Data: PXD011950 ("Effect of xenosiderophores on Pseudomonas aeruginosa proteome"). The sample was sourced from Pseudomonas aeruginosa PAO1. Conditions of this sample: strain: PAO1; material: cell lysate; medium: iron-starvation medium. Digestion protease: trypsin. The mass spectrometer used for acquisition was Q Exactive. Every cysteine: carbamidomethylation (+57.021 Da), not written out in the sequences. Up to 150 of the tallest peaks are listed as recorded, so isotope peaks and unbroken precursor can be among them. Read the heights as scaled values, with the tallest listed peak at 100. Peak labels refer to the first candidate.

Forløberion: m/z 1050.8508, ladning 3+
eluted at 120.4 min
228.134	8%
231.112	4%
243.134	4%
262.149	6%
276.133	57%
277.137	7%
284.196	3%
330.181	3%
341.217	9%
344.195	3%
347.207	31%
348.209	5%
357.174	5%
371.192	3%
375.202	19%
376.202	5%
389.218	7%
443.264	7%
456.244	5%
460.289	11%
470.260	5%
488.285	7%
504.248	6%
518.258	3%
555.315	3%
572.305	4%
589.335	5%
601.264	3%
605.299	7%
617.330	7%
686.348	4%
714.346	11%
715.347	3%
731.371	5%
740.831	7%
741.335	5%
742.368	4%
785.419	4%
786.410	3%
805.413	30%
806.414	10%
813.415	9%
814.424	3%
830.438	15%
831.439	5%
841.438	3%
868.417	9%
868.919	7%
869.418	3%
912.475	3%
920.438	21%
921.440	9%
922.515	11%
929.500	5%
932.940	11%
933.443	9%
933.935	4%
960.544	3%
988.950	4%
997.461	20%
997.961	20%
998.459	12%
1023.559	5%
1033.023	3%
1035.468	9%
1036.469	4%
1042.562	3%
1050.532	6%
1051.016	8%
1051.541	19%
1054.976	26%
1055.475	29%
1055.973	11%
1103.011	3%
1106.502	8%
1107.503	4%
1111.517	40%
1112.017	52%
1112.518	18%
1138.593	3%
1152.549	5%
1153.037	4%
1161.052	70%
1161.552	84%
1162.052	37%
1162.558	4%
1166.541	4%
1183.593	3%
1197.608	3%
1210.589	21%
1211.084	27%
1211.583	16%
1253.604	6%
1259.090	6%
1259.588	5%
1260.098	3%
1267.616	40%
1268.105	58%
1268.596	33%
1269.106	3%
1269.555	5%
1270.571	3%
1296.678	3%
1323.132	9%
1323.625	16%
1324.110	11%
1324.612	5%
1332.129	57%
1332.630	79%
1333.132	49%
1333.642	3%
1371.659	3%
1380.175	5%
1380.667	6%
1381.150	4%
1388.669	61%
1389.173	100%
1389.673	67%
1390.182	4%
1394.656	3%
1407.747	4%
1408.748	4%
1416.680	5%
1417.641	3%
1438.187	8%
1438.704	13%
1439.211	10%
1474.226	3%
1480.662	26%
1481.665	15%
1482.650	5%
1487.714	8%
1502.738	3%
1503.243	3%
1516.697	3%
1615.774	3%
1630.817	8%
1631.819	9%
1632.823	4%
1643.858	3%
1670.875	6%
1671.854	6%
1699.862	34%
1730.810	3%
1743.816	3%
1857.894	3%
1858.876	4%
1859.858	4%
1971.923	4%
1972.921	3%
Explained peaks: {"262.149": "y2", "504.248": "y4", "605.299": "y5", "805.413": "y7", "920.438": "y8", "1035.468": "y9", "1106.502": "y10", "1269.555": "y11", "1480.662": "y13", "740.831": "y13²⁺", "868.417": "y15²⁺", "932.940": "y16²⁺", "997.461": "y17²⁺", "1054.976": "y18²⁺", "1111.517": "y19²⁺", "1161.052": "y20²⁺", "1210.589": "y21²⁺", "1267.616": "y22²⁺", "1332.129": "y23²⁺", "1388.669": "y24²⁺", "276.133": "b3", "375.202": "b4", "488.285": "b5", "617.330": "b6", "731.371": "b7", "830.438": "b8", "929.500": "b9", "786.410": "b14²⁺", "1670.875": "b15", "988.950": "y17-NH3²⁺", "1103.011": "y19-NH3²⁺", "1152.549": "y20-NH3²⁺", "1259.090": "y22-NH3²⁺", "1323.132": "y23-H2O²⁺", "714.346": "b7-NH3", "813.415": "b8-NH3", "912.475": "b9-NH3", "347.207": "a4", "460.289": "a5", "589.335": "a6", "228.134": "int. GAV", "243.134": "int. LE", "284.196": "int. AVL", "341.217": "int. GAVL", "357.174": "int. LEN", "456.244": "int. VLEN", "277.137": "b3 13C", "348.209": "a4 13C", "376.202": "b4 13C", "715.347": "b7-NH3 13C", "741.335": "y13²⁺ 13C", "806.414": "y7 13C", "814.424": "b8-NH3 13C", "831.439": "b8 13C", "868.919": "y15²⁺ 13C", "869.418": "y15²⁺ 13C2", "921.440": "y8 13C", "933.443": "y16²⁺ 13C", "997.961": "y17²⁺ 13C", "998.459": "y17²⁺ 13C2", "1036.469": "y9 13C", "1055.475": "y18²⁺ 13C", "1055.973": "y18²⁺ 13C2", "1107.503": "y10 13C", "1112.017": "y19²⁺ 13C", "1112.518": "y19²⁺ 13C2", "1161.552": "y20²⁺ 13C", "1162.052": "y20²⁺ 13C2", "1162.558": "y20²⁺ 13C3", "1211.084": "y21²⁺ 13C", "1211.583": "y21²⁺ 13C2", "1259.588": "y22-NH3²⁺ 13C", "1260.098": "y22-NH3²⁺ 13C2", "1323.625": "y23-H2O²⁺ 13C", "1332.630": "y23²⁺ 13C", "1333.132": "y23²⁺ 13C2", "1333.642": "y23²⁺ 13C3", "1389.173": "y24²⁺ 13C", "1389.673": "y24²⁺ 13C2", "1390.182": "y24²⁺ 13C3", "1481.665": "y13 13C"}
Suggested sequence: FGAVLENVVLDEERVPNYADDSLTQNSR, confident
PTMs: none
Calculated mass: 3149.5265 Da
Organism: Pseudomonas aeruginosa
Neutral mass: 3149.531 Da